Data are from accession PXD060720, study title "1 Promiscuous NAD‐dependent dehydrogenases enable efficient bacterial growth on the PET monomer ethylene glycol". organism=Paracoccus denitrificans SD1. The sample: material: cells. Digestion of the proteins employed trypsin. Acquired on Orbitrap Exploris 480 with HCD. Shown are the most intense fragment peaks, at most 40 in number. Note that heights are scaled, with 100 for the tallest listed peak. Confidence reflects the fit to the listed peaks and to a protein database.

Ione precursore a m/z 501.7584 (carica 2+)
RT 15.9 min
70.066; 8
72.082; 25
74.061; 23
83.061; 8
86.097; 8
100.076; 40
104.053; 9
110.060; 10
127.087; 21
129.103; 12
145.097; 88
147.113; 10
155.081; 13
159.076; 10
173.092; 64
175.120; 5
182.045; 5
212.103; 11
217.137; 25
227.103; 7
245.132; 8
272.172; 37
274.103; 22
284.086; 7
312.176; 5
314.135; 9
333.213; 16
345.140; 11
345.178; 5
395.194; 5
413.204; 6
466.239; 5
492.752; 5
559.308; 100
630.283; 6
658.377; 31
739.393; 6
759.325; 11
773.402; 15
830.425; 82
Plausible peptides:
* ATGDVPESVK [99%]
Mods: none; Chemical formula: C42H71N11O17; Theoretical neutral mass: 1001.5029 Da; Precursor mass error: -0.7 ppm; Intensity explained: 72%; Bonds covered: 7 of 9; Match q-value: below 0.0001; From protein: Uracil-xanthine permease (Pden_3917, A1B8Y9); Protein positions: 190-199; Protein's organism: Paracoccus denitrificans; Observed mass: 1001.502 Da; Residues whose order the peaks leave open: P6-E7, S8-V9
Marked peaks: imm P at 70.066 | imm V at 72.082 | imm T at 74.061 | y1-H2O+ at 129.103 | a2+ at 145.097 | y1+ at 147.113 | b2-H2O+ at 155.081 | int(TG) at 159.076 | b2+ at 173.092 | b3-H2O+ at 212.103 | int(PE) at 227.103 | int(TGD) at 274.103 | int(PES) at 314.135 | y3+ at 333.213 | b4+ at 345.140 | int(VPES) at 413.204 | y9++ at 466.239 | prec-H2O++ at 492.752 | y5+ at 559.308 | y6+ at 658.377 | y7+ at 773.402 | y8+ at 830.425